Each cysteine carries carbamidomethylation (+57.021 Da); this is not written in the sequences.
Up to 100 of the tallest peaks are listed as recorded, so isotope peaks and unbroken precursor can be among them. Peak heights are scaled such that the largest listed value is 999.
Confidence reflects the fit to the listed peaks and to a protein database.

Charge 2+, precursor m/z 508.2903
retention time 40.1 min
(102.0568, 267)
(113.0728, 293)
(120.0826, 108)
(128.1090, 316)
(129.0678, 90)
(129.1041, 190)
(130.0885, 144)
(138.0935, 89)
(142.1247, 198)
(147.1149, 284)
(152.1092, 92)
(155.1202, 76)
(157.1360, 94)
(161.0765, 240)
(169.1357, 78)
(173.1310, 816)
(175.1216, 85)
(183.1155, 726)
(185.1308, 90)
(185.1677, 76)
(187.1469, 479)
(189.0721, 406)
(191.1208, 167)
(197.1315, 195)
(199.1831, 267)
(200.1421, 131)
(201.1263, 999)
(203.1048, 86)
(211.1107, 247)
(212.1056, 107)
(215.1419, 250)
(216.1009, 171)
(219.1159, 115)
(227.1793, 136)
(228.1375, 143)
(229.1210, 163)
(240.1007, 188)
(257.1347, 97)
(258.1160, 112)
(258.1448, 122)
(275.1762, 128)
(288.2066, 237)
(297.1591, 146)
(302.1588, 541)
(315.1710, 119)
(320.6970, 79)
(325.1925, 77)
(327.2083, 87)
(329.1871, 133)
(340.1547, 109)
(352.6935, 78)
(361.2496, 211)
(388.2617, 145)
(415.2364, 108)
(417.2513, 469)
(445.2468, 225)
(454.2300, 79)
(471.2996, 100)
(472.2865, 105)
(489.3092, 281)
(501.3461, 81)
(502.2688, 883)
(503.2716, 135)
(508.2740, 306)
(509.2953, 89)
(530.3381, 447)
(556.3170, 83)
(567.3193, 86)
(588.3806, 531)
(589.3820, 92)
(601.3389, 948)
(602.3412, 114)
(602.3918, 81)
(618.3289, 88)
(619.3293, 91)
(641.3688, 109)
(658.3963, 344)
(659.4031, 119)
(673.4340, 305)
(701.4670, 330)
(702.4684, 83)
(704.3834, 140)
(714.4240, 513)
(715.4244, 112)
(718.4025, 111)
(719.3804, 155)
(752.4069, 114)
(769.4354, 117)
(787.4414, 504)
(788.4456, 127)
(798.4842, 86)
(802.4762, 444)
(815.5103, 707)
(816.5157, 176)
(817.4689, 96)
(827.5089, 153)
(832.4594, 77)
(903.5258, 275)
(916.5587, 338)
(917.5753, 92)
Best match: GMIIVGPNSK
Reliability: very high
Chemical formula: C44H78N12O13S | Explained intensity: 22% | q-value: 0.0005 | Protein match: 2-succinyl-5-enolpyruvyl-6-hydroxy-3-cyclohexene-1-carboxylate synthase (menD, A0A7Z8CZF7) | Position in protein: 223-232 | Taxon: Carnobacterium divergens | Observed mass: 1014.566 Da | Residues the ladder does not order: G1-M2, P7-S9
Peak labels:
  147.1149 y_1
  445.2468 y_4
  502.2688 y_5
  601.3389 y_6
  714.4240 y_7
  827.5089 y_8
  189.0721 b_2
  302.1588 b_3
  129.1041 y_1-H2O
  130.0885 y_1-NH3
  161.0765 a_2
  503.2716 y_5 isotope
  602.3412 y_6 isotope
  715.4244 y_7 isotope
Looks chimeric with: VTNLVQTIK (2+), giving b_2 201.1263, b_3 315.1710, y_3 361.2496, y_4 489.3092, y_5 588.3806, y_6 701.4670, y_7 815.5103, y_8 916.5587

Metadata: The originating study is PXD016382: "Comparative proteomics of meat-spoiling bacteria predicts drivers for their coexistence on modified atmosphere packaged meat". Recorded for this sample: material: bacterial cells; medium: meat simulation medium; time: exponential growth phase. Digest: trypsin. Recorded with HCD fragmentation (instrument: Q Exactive HF-X).